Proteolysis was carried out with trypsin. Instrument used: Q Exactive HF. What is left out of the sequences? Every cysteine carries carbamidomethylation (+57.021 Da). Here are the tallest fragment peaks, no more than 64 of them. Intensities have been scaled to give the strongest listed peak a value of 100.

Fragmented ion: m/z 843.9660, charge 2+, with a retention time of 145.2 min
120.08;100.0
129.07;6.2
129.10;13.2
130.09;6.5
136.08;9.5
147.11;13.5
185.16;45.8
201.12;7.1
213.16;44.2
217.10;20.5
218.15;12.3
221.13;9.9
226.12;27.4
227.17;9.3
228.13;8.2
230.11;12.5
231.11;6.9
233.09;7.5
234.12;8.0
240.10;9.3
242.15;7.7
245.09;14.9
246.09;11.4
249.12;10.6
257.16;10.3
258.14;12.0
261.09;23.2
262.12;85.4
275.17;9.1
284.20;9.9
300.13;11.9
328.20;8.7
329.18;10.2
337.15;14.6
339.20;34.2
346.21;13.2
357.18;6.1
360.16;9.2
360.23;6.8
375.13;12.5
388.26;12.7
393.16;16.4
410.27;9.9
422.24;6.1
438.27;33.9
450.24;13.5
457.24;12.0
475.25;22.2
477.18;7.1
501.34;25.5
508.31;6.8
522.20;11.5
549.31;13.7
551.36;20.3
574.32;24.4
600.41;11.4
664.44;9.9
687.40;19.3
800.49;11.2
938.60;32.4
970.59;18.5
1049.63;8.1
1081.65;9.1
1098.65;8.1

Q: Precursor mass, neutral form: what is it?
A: The neutral mass is 1685.917 Da, from (m/z − 1.00728) × 2.

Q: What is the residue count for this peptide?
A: 14 amino acid residues.

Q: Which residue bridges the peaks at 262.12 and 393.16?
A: A difference of 131.04 is observed; it matches methionine (M), residue mass 131.04.

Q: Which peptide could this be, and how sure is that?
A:
  FNMEVQPQLVLLQK: 99%

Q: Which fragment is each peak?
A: 147.11 = y(1) +K, 275.17 = y(2) +Q, 388.26 = y(3) +L, 501.34 = y(4) +L, 600.41 = y(5) +V, 938.60 = y(8) +PQL, 262.12 = b(2) +FN, 393.16 = b(3) +M, 522.20 = b(4) +E, 129.10 = y(1)-H2O, 130.09 = y(1)-NH3, 257.16 = y(2)-H2O, 258.14 = y(2)-NH3, 1049.63 = y(9)-NH3, 245.09 = b(2)-NH3, 234.12 = a(2), 339.20 = int. PQL, 357.18 = int. EVQ, 360.16 = int. MEV, 375.13 = int. NME, 438.27 = int. PQLV, 551.36 = int. PQLVL, 664.44 = int. PQLVLL, 120.08 = imm. F
Likely also present: VLFTQQGLLLVEQAK, 2+, precursor 843.99. Ions: 213.16 = b(2), 218.15 = y(2), 346.21 = y(3), 360.23 = b(3), 475.25 = y(4), 574.32 = y(5), 687.40 = y(6), 800.49 = y(7), 970.59 = y(9), 1098.65 = y(10)